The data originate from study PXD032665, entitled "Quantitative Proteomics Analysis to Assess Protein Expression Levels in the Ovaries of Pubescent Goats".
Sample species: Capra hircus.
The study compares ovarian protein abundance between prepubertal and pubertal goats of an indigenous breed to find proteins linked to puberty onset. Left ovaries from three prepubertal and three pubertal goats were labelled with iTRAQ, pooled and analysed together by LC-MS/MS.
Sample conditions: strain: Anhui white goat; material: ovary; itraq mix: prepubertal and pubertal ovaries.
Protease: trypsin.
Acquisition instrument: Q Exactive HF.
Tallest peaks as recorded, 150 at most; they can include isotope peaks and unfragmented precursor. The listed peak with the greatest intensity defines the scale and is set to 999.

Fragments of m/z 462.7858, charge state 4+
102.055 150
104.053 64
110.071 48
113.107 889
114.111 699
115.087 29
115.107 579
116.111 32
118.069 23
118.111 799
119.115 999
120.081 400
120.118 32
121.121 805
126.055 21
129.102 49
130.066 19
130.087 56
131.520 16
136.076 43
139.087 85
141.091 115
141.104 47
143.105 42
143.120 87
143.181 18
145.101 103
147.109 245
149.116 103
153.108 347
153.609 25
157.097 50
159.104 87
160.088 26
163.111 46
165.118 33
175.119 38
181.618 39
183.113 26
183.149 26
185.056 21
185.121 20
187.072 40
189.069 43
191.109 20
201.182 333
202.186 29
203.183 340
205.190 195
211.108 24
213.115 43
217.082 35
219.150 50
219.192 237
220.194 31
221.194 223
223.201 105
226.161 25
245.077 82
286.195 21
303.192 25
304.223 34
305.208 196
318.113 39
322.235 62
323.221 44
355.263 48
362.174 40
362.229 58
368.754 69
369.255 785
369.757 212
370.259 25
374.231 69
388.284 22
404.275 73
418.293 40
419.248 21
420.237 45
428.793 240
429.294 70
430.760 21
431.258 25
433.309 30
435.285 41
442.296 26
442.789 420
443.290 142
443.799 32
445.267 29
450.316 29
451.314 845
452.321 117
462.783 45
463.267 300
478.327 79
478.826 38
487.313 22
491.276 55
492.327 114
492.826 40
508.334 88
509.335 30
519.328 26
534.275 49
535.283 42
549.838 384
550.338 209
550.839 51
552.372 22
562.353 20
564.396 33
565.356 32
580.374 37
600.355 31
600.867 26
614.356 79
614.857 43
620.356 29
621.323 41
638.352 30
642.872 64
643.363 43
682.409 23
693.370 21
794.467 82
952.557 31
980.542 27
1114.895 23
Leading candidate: [+304.2054]-K[+304.2054]FVDEGIK[+304.2054]
Chance of being right: 0.99
Competing matches: -
Chemical formula: C64[13C]21H142N19[15N]3O22 | Precursor mass error: -7.8 ppm | Explained intensity: 57% | Bonds covered: 7 of 7 | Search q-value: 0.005 | From protein: DNA polymerase (POLB, A0A452DP61) | Neutral mass: 1847.114 Da
Fragment annotation:
- y_1, 451.314
- y_1++, 226.161
- y_2, 564.396
- b_1++, 369.255
- b_2++, 442.789
- b_3++, 492.327
- b_4++, 549.838
- b_5++, 614.356
- b_6++, 642.872
- precursor++++, 462.783
- imm. E, 102.055
- whole tag, 305.208
- reporter, 113.107
- reporter, 114.111
- reporter, 115.107
- reporter, 116.111
- reporter, 118.111
- reporter, 119.115
- reporter, 120.118
- reporter, 121.121
- b_1++ 13C, 369.757
- b_1++ 13C2, 370.259
- b_2++ 13C, 443.290
- y_1 13C, 452.321
- b_3++ 13C, 492.826
- b_4++ 13C, 550.338
- b_4++ 13C2, 550.839
- b_5++ 13C, 614.857